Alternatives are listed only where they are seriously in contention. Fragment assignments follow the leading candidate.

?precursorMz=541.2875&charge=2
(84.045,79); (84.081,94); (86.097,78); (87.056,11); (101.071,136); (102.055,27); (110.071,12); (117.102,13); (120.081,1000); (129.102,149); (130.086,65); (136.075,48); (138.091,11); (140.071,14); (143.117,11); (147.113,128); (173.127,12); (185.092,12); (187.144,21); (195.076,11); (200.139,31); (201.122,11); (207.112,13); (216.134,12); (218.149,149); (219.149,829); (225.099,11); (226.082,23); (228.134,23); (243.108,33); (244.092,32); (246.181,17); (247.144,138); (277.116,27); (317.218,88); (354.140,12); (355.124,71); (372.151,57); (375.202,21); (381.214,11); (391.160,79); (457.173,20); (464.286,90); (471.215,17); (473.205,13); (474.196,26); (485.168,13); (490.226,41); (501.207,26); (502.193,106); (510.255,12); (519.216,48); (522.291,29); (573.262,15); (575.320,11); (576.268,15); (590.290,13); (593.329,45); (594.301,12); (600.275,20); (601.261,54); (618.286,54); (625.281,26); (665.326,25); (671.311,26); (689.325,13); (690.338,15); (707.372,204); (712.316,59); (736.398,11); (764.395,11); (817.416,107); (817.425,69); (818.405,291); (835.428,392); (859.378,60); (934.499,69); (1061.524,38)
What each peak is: 84.045 [imm E-H2O] | 84.081 [imm K-NH3] | 87.056 [imm N] | 101.071 [imm Q] | 102.055 [imm E] | 120.081 [imm F] | 129.102 [y1-H2O+] | 130.086 [y1-NH3+] | 147.113 [y1+] | 200.139 [y2-H2O+] | 201.122 [y2-NH3+] | 218.149 [y2+] | 219.149 [a2+] | 226.082 [internal NE-H2O] | 228.134 [internal VQ] | 243.108 [internal QN] | 244.092 [internal NE] | 247.144 [b2+] | 277.116 [internal EF] | 317.218 [y3+] | 354.140 [internal QNE-H2O] | 372.151 [internal QNE] | 375.202 [b3+] | 391.160 [internal NEF] | 464.286 [y4+] | 471.215 [internal VQNE] | 490.226 [internal NEFV] | 519.216 [internal QNEF] | 575.320 [y5-H2O+] | 590.290 [a5+] | 593.329 [y5+] | 600.275 [b5-H2O+] | 601.261 [b5-NH3+] | 618.286 [b5+] | 690.338 [y6-NH3+] | 707.372 [y6+] | 817.416 [y7-H2O+] | 818.405 [y7-NH3+] | 835.428 [y7+] | 934.499 [y8+]
Proposed peptide: FVQNEFVAK
Confidence: confident, 99%
Not ruled out: none
Error: +0.0 ppm
Protein match: Large ribosomal subunit protein bL19 (rplS, A5FHV5)
Residues: 7-15
Taxon: Flavobacterium johnsoniae
Measured neutral mass: 1080.560 Da

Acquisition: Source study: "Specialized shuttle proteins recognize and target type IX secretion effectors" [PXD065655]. Sampled organism(s): Flavobacterium johnsoniae. Sample details: strain: CJ1827 (streptomycin-resistant derivative of ATCC 17061); material: cell lysate; medium: Casitone Yeast Extract (CYE); extract: anti-GFP co-immunoprecipitation after DSSO cross-linking. The sample was digested using trypsin. Note that the instrument was Q Exactive Plus. The peak lists were processed by MaxQuant, which moves fragments of known charge to their 1+ m/z.